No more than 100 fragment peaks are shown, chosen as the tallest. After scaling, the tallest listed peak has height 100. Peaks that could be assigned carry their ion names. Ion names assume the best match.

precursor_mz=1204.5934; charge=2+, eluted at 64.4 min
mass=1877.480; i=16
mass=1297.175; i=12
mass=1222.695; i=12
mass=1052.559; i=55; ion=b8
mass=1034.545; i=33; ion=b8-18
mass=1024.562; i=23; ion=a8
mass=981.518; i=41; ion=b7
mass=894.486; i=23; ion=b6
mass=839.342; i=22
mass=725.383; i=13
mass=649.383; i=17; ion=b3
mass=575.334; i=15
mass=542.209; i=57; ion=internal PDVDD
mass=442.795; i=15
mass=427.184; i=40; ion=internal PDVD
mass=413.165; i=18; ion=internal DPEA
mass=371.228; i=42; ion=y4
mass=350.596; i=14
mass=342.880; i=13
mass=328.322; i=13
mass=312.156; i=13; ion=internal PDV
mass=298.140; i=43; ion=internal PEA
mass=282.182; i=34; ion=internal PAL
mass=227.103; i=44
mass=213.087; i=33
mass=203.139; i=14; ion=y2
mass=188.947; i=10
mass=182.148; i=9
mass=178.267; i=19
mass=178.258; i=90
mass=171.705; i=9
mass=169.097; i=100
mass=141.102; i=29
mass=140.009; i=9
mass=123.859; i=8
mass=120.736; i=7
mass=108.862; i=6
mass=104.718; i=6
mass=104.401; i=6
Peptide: TDK[TMTpro]SSASAPDVDDPEAFPALA [90%]
Chemical formula: C98[13C]7H163N23[15N]2O39
Theoretical neutral mass: 2407.1716 Da
Mass error: +0.3 ppm
Matched intensity: 46%
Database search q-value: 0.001
Protein match: SERPINE1 mRNA-binding protein 1 (Serbp1, Q9CY58)
Taxon: Mus musculus
Neutral mass: 2407.172 Da

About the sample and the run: Sampled organism(s): Mus musculus. Sample details: material: heart. Protease used: trypsin. Setup: Orbitrap Fusion Lumos, HCD.